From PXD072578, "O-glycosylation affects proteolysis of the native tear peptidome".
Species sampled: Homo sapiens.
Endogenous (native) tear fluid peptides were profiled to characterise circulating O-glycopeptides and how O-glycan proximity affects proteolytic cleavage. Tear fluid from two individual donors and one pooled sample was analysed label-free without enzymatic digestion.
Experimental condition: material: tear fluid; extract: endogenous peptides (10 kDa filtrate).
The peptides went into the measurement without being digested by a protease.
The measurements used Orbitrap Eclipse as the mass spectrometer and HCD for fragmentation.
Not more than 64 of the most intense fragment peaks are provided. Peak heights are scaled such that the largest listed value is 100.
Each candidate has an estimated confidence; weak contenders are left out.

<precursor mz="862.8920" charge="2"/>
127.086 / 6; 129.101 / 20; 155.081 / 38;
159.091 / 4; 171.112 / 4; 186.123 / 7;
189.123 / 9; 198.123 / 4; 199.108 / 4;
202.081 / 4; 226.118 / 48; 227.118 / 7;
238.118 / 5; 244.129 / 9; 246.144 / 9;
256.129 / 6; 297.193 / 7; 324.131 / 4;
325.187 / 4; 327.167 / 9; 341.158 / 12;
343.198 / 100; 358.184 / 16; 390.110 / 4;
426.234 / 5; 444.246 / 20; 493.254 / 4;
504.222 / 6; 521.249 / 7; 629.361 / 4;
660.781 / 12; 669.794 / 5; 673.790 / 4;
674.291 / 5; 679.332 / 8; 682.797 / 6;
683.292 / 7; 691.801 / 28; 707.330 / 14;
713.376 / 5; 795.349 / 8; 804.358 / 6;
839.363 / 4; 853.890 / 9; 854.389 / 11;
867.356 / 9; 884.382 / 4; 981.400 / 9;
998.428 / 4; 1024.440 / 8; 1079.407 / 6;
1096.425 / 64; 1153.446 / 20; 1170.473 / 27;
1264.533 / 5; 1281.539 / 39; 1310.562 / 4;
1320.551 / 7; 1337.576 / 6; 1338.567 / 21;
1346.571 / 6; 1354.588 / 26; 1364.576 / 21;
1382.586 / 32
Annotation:
int. PG-28 127.086
int. PG 155.081
Imm-W 159.091
y2-18 171.112
int. GK 186.123
y2 189.123
int. TP 199.108
b2 202.081
int. PGA 226.118
int. TPG-18 238.118
y3 246.144
int. TPG 256.129
y4-18 325.187
int. TPGA 327.167
b3-17 341.158
y4 343.198
b3 358.184
int. C(+57.02)ND 390.110
y5-18 426.234
y5 444.246
a4 493.254
b4-17 504.222
b4 521.249
y7 629.361
a5 679.332
b11-18^2 682.797
b11-17^2 683.292
b11^2 691.801
b5 707.330
b14-18^2 795.349
b14^2 804.358
a6 839.363
prec-18^2 853.890
prec-17^2 854.389
b6 867.356
b7 981.400
b8-17 1079.407
b8 1096.425
b9 1153.446
b10-17 1264.533
b10 1281.539
a11 1354.588
b11-18 1364.576
b11 1382.586
Possible peptides:
1. NSRYWC(+57.02)NDGKTPGAV [0.99]
Chemical formula: C73H109N23O24S; Calculated mass: 1723.7737 Da; Share of listed intensity explained: 80%; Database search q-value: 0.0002; Source protein: Lysozyme C (LYZ, P61626); Organism: Homo sapiens; Residues whose order the peaks leave open: N1-S2